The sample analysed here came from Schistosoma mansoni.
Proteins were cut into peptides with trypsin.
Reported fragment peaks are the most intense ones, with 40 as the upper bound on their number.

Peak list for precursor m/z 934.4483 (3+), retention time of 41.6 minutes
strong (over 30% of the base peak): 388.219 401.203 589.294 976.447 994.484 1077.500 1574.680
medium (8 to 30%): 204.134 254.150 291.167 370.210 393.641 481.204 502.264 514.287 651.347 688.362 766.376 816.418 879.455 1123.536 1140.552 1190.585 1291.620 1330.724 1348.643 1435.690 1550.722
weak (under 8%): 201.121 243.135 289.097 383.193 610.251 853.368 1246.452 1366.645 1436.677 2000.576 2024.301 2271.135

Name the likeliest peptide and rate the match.
ASIEIHDLDEKDSGTITC(+57.02)QVSNPSGK 99%

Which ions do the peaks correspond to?
204.134 is y2, 243.135 is int(IE), 254.150 is b3-H2O, 289.097 is int(C(+57.02)Q), 291.167 is y3, 370.210 is y4-H2O, 383.193 is b4-H2O, 388.219 is y4, 401.203 is b4, 481.204 is int(HDLD), 502.264 is y5, 514.287 is b5, 589.294 is y6, 651.347 is b6, 688.362 is y7, 766.376 is b7, 816.418 is y8, 879.455 is b8, 976.447 is y9, 994.484 is b9, 1077.500 is y10, 1123.536 is b10, 1190.585 is y11, 1291.620 is y12, 1348.643 is y13, 1366.645 is b12, 1435.690 is y14, 1550.722 is y15